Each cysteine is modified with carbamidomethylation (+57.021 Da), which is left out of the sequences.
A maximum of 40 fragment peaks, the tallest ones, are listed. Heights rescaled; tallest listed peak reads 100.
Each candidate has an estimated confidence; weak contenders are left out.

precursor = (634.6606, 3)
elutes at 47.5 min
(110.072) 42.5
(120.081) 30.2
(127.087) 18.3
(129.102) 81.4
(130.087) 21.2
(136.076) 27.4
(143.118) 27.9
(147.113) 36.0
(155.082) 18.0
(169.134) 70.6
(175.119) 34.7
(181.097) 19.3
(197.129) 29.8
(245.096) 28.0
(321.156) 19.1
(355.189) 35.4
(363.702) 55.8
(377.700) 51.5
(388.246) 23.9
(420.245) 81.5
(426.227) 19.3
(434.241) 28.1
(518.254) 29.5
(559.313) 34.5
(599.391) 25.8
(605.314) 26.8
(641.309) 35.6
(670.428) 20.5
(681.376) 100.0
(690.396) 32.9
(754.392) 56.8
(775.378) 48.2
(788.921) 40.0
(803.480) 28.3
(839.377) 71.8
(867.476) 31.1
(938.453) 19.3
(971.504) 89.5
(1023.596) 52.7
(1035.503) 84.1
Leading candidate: LKDHM[Oxidation]LIPVSM[Oxidation]SELEK
Estimated probability: 0.90
PTMs: oxidation on M5 and oxidation on M11 | Monoisotopic mass: 1900.9638 Da | Cleavages seen: 7 of 15 | Protein match: N(G),N(G)-dimethylarginine dimethylaminohydrolase 1 (DDAH1, O94760) | Residues: 252-267
Fragment annotation:
imm H: 110.072
y1-H2O+: 129.102
y1-NH3+: 130.087
y1+: 147.113
b5++: 321.156
b6++: 377.700
b7++: 434.241
y9++: 518.254
y5+: 605.314
b5+: 641.309
b6-CH4SO+: 690.396
b6+: 754.392
y7-CH4SO+: 775.378
b7-CH4SO+: 803.480
y7+: 839.377
b7+: 867.476
y8+: 938.453
y9-CH4SO+: 971.504
y9+: 1035.503

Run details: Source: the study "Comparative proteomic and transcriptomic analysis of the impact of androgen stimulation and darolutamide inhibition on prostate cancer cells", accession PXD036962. Source organism: Homo sapiens. Experimental condition: strain: VCaP; material: prostate cancer cell line. Protein cleavage by trypsin. Setup: Q Exactive Plus, HCD.